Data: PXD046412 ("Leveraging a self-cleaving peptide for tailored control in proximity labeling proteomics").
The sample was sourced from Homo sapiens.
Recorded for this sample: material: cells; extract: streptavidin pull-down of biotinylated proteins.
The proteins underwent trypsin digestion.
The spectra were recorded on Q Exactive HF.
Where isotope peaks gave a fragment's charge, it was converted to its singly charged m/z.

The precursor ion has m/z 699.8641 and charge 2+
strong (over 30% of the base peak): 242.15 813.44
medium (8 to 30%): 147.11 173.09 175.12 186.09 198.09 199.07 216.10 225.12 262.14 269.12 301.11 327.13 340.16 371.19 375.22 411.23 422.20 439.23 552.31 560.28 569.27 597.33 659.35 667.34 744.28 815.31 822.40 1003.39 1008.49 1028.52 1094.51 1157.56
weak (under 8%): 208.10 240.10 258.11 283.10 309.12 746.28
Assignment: LQESQPGNAVIDK
Confidence: 99%
Mods: none | Theoretical neutral mass: 1397.7151 Da | Bond coverage: 6 of 12 | Precursor neutral mass: 1397.714 Da | Residues whose order the peaks leave open: L1-Q2, S4-Q5, P6-V10
Ion assignments: y8 813.44; b2 242.15; y11 1157.56; internal PGNAV 439.23; b2-NH3 225.12; internal PGNA 340.16; y1 147.11; y2 262.14; internal SQ 216.10; y3 375.22; internal NA 186.09; y10 1028.52; b3 371.19; internal SQ-H2O 198.09; internal PGN 269.12; internal PGNAVI 552.31; b5-NH3 569.27; internal QE 258.11; internal QE-H2O 240.10